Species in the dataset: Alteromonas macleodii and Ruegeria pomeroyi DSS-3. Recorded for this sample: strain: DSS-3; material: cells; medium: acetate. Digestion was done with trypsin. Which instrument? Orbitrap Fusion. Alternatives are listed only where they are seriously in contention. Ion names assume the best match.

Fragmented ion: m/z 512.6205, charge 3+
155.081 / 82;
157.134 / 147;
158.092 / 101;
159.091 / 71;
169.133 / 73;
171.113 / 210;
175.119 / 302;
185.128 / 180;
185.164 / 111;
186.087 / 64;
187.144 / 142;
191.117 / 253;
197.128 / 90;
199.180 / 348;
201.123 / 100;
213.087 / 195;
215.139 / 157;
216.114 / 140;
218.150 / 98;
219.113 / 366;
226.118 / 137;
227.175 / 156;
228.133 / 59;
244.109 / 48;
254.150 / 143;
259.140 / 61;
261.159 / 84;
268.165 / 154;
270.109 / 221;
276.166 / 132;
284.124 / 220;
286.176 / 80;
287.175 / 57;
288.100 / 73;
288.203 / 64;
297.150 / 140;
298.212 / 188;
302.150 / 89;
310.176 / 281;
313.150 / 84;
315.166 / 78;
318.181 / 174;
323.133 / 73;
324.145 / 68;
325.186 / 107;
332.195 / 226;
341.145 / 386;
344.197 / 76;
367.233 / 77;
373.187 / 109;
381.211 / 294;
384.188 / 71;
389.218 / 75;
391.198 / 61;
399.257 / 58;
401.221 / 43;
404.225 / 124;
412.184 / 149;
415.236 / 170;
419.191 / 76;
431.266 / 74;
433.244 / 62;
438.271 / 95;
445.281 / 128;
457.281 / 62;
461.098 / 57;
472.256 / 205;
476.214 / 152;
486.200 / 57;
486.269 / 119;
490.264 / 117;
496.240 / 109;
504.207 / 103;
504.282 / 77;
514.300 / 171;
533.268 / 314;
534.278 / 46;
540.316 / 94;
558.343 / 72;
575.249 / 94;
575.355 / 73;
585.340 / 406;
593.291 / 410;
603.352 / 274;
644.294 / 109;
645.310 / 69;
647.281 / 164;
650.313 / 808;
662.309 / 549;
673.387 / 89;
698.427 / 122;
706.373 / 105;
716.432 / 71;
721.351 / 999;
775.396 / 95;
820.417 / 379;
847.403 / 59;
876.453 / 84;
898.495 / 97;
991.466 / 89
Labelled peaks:
191.117 a2
219.113 b2
226.118 int AGP
228.133 int VAG
268.165 int ATL-H2O
270.109 int GPD
284.124 int PDA
286.176 int ATL
297.150 y5++
310.176 y2
318.181 b3
325.186 int VAGP
341.145 int AGPD
381.211 y3
389.218 b4
399.257 int ATLI
472.256 b5-H2O
490.264 b5
496.240 y4
575.355 a6
585.340 b6-H2O
593.291 y5
603.352 b6
650.313 y6
698.427 b7-H2O
716.432 b7
721.351 y7
820.417 y8
Proposed peptide: FAVATLIVAGPDAYK, probability 99%
Chemical formula: C73H114N16O20
Intensity explained: 45%
Bonds covered: 12 of 14
Neutral mass: 1534.840 Da